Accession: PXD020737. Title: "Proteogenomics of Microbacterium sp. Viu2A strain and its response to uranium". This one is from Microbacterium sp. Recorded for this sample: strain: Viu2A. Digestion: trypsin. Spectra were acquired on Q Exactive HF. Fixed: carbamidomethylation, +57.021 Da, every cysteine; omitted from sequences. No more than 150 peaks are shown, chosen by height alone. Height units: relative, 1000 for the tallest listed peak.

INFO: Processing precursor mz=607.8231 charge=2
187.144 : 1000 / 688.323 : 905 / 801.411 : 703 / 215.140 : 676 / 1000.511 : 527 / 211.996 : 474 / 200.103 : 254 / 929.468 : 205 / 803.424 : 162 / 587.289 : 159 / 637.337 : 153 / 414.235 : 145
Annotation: 187.144: a2+; 200.103: AQ internal; 215.140: b2+; 414.235: b4+; 688.323: y6+; 801.411: y7+; 929.468: y8+; 1000.511: y9+
Best match: TLAQITGPEER
Assignment confidence: confident, 99%
Alternatives: none found
Formula: C51H87N15O19
Cleavages seen: 4 of 10
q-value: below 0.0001
Precursor neutral mass: 1213.632 Da
Order not fixed by the main ion series: T1-L2, T6-R11